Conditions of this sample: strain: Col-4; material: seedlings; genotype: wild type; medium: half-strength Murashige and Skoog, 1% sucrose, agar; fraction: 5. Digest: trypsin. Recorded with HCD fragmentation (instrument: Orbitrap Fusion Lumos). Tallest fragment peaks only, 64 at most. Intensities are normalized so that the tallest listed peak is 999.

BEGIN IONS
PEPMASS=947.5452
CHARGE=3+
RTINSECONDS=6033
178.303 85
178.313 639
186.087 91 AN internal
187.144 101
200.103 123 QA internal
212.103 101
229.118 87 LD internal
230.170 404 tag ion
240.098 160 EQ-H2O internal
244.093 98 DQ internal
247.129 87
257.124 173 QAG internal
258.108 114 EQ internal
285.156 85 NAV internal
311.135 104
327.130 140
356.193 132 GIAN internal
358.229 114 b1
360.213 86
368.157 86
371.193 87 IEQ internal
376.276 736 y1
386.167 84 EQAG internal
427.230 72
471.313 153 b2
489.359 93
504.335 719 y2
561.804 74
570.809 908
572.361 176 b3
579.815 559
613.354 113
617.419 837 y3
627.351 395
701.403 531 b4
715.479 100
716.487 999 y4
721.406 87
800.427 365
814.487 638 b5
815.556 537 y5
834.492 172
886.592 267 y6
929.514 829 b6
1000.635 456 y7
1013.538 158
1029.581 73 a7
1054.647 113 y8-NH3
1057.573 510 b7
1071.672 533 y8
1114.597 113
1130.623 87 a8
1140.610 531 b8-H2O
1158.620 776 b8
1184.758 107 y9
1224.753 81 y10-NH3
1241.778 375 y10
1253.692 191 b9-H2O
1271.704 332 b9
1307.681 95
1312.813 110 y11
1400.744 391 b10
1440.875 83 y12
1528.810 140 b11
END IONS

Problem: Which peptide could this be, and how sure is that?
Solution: [TMT6plex]-QLTELDQTIEQAGIANAVVIQK[TMT6plex] (near certain)

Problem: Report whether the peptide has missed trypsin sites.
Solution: There are none.

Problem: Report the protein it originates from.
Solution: Plant UBX domain-containing protein 5 (PUX5, Q7Y175), residues 399 to 420; it is shared, with other genes numbering 2.

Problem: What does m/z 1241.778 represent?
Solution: The signal at m/z 1241.778 is annotated y10: the last 10 residues (GIANAVVIQK), charge 1+.

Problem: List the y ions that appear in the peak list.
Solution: y1, y2, y3, y4, y5, y6, y7, y8, y9, y10, y11 and y12.